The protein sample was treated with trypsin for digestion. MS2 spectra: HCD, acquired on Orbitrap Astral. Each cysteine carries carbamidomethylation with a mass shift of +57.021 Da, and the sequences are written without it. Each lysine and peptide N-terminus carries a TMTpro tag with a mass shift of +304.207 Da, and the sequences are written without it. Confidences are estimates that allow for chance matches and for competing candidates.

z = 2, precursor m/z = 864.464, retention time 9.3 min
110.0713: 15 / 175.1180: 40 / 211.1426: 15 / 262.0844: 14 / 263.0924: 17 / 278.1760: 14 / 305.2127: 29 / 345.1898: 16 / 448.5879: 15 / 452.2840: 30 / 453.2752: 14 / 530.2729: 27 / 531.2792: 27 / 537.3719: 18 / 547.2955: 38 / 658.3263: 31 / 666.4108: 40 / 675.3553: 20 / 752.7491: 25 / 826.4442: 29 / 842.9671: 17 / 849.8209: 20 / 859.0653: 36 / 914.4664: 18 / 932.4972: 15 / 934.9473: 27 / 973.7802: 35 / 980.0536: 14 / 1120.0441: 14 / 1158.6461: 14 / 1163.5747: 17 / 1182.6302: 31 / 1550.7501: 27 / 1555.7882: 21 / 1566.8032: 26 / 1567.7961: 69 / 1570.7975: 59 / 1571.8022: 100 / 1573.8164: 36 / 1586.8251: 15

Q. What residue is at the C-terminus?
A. Residue: arginine (R).

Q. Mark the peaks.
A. 175.1180 y1; 305.2127 tag ion; 452.2840 b1; 530.2729 y4-17; 537.3719 a2; 547.2955 y4; 658.3263 y5-17; 666.4108 b3; 675.3553 y5; 826.4442 b4; 1163.5747 y9

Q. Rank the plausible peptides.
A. FLTCINQPQFR (very high)

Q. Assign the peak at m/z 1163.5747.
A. At m/z 1163.5747: y9, corresponding to the last 9 residues (TCINQPQFR), charge 1+.

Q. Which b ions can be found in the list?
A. b1, b3 and b4.